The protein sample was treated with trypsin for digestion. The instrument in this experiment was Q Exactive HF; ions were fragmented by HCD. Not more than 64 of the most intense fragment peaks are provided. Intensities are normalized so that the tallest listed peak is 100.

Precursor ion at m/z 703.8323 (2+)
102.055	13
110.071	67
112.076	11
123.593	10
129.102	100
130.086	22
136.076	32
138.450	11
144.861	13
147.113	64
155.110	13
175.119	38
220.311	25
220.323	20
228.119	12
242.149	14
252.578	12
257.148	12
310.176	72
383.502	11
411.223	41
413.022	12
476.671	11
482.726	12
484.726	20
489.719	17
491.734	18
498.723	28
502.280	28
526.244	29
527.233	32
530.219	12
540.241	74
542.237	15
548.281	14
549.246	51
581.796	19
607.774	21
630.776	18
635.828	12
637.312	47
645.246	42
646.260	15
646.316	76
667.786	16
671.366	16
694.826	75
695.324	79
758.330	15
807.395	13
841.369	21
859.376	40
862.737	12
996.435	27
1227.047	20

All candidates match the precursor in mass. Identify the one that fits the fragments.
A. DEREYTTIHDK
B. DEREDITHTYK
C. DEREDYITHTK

Answer: B

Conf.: almost certain
Peak identities: 147.113 y1, 310.176 y2, 411.223 y3, 548.281 y4, 581.796 y9^2, 646.316 y10^2, 530.219 b4, 645.246 b5, 758.330 b6, 859.376 b7, 996.435 b8, 498.723 b8^2, 549.246 b9^2, 630.776 b10^2, 129.102 y1-18, 130.086 y1-17, 637.312 y10-18^2, 841.369 b7-18, 489.719 b8-18^2, 540.241 b9-18^2, 694.826 p-18^2, 102.055 E immonium, 110.071 H immonium, 136.076 Y immonium, 695.324 p-18^2 13C